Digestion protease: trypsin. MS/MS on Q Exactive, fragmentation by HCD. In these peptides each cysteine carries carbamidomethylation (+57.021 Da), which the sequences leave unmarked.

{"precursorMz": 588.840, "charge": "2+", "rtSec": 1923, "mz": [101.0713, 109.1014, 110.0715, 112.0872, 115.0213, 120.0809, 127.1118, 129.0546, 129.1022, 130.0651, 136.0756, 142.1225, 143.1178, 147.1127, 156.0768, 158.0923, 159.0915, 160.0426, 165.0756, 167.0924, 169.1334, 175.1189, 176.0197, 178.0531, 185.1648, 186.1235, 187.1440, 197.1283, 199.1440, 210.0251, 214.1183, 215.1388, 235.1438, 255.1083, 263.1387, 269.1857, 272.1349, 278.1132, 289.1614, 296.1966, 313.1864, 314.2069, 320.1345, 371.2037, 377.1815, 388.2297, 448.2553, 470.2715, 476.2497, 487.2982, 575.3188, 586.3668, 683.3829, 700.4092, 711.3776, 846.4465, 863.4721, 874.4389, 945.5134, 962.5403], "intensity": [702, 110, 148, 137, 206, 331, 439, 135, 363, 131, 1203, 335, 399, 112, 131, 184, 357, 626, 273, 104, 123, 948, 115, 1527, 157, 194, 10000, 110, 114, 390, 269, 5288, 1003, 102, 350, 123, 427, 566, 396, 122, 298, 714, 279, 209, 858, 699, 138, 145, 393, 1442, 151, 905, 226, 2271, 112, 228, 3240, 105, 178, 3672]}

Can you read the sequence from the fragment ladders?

For precursor m/z 588.840 and charge 2+: neutral mass 1175.665 Da.

y ions read from the C-terminal end; the starting point is water plus a proton (19.018):
y1 175.1189: +156.1011 = R
y2 289.1614: +114.0425 = N
y3 388.2297: +99.0683 = V
y4 487.2982: +99.0685 = V
y5 586.3668: +99.0686 = V
y6 700.4092: +114.0424 = N
y7 863.4721: +163.0629 = Y
y8 962.5403: +99.0682 = V
Difference between MH+ and the last y ion: 214.13 = a gap that may be L/I + T (this step gives no order)

b series (read from the N-terminus; start 1.007, a proton):
b2 215.1388: +214.1315 = a gap that may be L/I + T (this step gives no order)
b3 314.2069: +99.0681 = V

These steps get as far as (214.1315 Da)VYNVVVNR, leaving the gaps open.

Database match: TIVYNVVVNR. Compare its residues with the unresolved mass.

214.1315: TI, 214.132 by calculation
The peptide's calculated mass is 1175.666 Da.

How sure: 99%
Peak labels: 112.0872 is Imm-R-NH3 | 136.0756 is Imm-Y | 158.0923 is y1-NH3 | 175.1189 is y1 | 186.1235 is internal-NV-CO | 187.1440 is a2 | 197.1283 is b2-H2O | 199.1440 is internal-VV | 214.1183 is internal-NV | 215.1388 is b2 | 235.1438 is internal-VY-CO | 263.1387 is internal-VY | 272.1349 is y2-NH3 | 278.1132 is internal-YN | 289.1614 is y2 | 296.1966 is b3-H2O | 313.1864 is internal-NVV | 314.2069 is b3 | 371.2037 is y3-NH3 | 377.1815 is internal-VYN | 388.2297 is y3 | 470.2715 is y4-NH3 | 476.2497 is internal-VYNV | 487.2982 is y4 | 586.3668 is y5 | 683.3829 is y6-NH3 | 700.4092 is y6 | 846.4465 is y7-NH3 | 863.4721 is y7 | 945.5134 is y8-NH3 | 962.5403 is y8